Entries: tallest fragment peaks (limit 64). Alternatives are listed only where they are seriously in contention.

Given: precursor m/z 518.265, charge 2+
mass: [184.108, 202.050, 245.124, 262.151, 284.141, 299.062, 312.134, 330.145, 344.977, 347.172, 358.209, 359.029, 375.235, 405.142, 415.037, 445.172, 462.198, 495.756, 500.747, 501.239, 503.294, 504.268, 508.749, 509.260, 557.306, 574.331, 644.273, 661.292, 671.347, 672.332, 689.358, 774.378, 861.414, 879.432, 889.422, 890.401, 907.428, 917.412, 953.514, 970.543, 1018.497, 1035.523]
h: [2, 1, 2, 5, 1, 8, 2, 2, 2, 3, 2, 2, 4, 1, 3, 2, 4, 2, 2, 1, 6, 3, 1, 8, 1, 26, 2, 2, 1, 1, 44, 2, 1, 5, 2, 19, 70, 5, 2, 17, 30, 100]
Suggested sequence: KW[+31.9898]DAQLSR [0.90]
Mods: dioxidation on W2
Formula: C44H70N14O15
Calculated monoisotopic mass: 1034.5145 Da
Matched intensity: 78%
Bond coverage: 7 of 7
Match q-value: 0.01
Observed mass: 1034.515 Da
Stretches of unproven order: none
Peak identities: y2-17 (245.12); y2 (262.15); b2-17 (330.15); b2 (347.17); y3-17 (358.21); y3 (375.24); int. W[+31.9898]DA (405.14); b3-17 (445.17); b3 (462.20); y4 (503.29); precursor-18(2+) (509.26); y5-17 (557.31); y5 (574.33); b5-17 (644.27); b5 (661.29); y6-18 (671.35); y6-17 (672.33); y6 (689.36); b6 (774.38); b7 (861.41); y7-18 (889.42); y7-17 (890.40); y7 (907.43); precursor (1035.52)

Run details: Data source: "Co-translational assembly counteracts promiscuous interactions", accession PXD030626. Biological source: Saccharomyces cerevisiae. Recorded for this sample: material: affinity pull-down eluate. Peptides were generated by digestion with trypsin. Analysis was carried out on Orbitrap Fusion Lumos. The software merged each recognised isotope cluster into one peak at charge 1.